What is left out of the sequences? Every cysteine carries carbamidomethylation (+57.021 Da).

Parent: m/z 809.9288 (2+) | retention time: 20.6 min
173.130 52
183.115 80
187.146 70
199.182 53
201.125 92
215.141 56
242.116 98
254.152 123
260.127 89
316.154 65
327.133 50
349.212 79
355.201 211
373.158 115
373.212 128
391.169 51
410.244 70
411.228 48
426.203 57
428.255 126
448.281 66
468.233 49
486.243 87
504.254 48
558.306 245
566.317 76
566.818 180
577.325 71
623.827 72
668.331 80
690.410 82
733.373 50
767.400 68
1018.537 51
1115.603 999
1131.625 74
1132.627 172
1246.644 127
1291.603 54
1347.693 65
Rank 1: LIETVQTIDSADWK
ID confidence: 0.60
Matched peaks: a2+ (199.182), y8++ (468.233)

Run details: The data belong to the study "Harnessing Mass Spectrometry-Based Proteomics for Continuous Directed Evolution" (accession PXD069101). The material is from Saccharomyces cerevisiae. The sample: method: nano C18 LC, Orbitrap Fusion DDA, label-free. The protease used was trypsin. The peptide ions were fragmented by HCD.